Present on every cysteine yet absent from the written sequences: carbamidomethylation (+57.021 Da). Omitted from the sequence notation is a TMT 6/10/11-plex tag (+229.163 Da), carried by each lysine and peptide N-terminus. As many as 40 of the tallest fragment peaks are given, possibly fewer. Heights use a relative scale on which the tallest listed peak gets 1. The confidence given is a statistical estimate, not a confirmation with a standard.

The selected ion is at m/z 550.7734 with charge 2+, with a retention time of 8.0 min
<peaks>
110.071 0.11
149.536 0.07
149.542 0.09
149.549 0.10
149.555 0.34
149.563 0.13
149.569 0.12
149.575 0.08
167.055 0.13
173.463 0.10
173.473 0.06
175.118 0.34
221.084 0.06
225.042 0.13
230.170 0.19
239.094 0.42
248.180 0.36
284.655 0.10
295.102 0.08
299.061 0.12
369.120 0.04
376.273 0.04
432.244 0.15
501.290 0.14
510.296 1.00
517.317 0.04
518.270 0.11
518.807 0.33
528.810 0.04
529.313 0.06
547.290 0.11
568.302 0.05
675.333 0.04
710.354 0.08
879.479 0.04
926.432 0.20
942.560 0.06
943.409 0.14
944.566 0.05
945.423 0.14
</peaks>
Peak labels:
175.118,y1
230.170,cleaved tag
547.290,b3
710.354,b4
926.432,b6
Likeliest peptide: STEYTDR
Chance of being right: 0.90
Chemical formula: C43[13C]4H74N11[15N]O18
Monoisotopic mass: 1099.5349 Da
Precursor mass error: -2.4 ppm
Bond coverage: 3 of 6
Protein match: glutamate--tRNA ligase (CTHT_0024950, G0S5P0)
Protein positions: 321-327
Neutral mass: 1099.532 Da
Order not fixed by the main ion series: S1-E3, T5-D6

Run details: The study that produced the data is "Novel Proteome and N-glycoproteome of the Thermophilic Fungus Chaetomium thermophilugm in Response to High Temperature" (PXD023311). The sample material stems from Thermochaetoides thermophila. Sample details: strain: CGMCC 3.17990; material: mycelium; medium: CCM medium; time: 3 days growth; temperature: 30, 50 and 55 °C mixed in one TMT set; fraction: 17. Enzymatic digestion was performed using trypsin. Data were collected with HCD fragmentation on Q Exactive Plus.